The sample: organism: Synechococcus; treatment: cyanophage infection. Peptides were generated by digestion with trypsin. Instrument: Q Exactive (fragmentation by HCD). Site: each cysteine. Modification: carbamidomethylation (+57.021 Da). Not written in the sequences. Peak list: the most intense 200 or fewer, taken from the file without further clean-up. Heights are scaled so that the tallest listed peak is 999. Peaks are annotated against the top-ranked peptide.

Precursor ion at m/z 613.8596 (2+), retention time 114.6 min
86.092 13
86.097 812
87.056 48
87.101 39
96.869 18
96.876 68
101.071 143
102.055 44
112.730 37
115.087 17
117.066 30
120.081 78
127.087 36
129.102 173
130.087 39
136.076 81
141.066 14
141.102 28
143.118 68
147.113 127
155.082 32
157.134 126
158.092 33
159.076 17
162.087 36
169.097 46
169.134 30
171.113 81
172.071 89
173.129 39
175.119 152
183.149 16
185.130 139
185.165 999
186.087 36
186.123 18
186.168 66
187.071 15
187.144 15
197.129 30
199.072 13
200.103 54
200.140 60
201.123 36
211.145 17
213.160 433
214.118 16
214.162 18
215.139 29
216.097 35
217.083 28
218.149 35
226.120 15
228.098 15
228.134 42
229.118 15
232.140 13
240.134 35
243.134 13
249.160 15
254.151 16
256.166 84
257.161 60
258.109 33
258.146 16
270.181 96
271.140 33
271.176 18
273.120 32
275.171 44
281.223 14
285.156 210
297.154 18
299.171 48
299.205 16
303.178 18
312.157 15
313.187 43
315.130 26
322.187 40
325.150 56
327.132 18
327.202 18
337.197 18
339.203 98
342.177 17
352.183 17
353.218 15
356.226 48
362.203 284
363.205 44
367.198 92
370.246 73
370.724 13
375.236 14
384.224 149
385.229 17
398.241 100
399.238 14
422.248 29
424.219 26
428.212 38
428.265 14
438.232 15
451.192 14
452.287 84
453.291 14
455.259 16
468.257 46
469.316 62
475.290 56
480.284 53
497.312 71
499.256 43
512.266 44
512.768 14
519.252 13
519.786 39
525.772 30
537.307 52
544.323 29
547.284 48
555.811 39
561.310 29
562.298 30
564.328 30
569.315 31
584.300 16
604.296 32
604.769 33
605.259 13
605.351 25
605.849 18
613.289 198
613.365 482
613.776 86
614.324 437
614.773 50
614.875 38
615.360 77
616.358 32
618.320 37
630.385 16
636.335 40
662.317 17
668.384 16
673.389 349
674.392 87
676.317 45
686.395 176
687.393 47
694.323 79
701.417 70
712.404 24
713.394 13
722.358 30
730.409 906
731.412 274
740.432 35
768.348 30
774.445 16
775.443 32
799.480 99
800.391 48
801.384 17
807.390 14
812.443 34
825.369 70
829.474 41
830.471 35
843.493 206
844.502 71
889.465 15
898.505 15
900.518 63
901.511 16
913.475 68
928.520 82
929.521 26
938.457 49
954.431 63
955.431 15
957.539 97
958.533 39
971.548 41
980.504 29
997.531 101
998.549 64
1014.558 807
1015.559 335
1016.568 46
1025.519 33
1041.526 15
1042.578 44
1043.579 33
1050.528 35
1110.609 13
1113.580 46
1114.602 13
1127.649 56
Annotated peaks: y1 147.113; y2 218.149; y6 630.385; y7 701.417; y8 829.474; y9 900.518; y10 971.548; y11 1042.578; b2 185.130; b3 256.166; b4 327.202; b5 398.241; y1-H2O 129.102; y1-NH3 130.087; y2-H2O 200.140; y2-NH3 201.123; y3-H2O 299.205; y4-H2O 370.246; y8-NH3 812.443; a2 157.134; precursor-NH3++ 605.351; immonium L/I 86.097; immonium Q 101.071; immonium E 102.055; immonium L/I isotope 87.101; precursor-NH3++ isotope 605.849; y8 isotope 830.471; y11 isotope 1043.579
Sequence: ALAAAQAELAVAK - 0.99
Calculated monoisotopic mass: 1225.7030 Da | Error: +1.3 ppm | Matched intensity: 17% | Measured neutral mass: 1225.705 Da